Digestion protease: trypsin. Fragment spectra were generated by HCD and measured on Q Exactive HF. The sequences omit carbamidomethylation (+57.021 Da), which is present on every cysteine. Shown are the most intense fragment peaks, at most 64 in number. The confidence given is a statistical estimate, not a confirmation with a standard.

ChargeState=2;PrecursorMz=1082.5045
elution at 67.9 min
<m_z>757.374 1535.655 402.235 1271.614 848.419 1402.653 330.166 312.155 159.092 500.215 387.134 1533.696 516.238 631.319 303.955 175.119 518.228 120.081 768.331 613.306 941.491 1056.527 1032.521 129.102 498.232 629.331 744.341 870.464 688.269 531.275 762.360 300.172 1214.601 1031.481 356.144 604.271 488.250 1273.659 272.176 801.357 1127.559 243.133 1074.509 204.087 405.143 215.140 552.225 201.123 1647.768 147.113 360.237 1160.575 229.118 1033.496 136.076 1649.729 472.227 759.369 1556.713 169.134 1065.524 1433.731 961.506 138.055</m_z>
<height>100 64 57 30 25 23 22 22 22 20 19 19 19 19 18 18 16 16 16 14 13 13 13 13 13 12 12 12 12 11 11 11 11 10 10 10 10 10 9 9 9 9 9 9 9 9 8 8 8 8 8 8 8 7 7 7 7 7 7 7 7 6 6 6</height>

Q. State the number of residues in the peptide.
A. A total of 21 residues.

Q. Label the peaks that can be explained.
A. 147.113 = y1; 402.235 = y4; 531.275 = y5; 757.374 = y7; 870.464 = y8; 941.491 = y9; 1056.527 = y10; 1127.559 = y11; 1214.601 = y12; 1271.614 = y13; 1402.653 = y14; 1533.696 = y15; 405.143 = b4; 518.228 = b5; 631.319 = b6; 762.360 = b7; 129.102 = y1-H2O; 201.123 = y2-NH3; 387.134 = b4-H2O; 500.215 = b5-H2O; 613.306 = b6-H2O; 744.341 = b7-H2O; 215.140 = internal TL; 356.144 = internal PEE

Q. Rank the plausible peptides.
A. N(+0.98)GMTLLMMGSADALPEEPSAK
Probability: 0.99

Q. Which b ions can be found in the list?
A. b4, b5, b6 and b7.

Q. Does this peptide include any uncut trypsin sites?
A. No missed cleavages.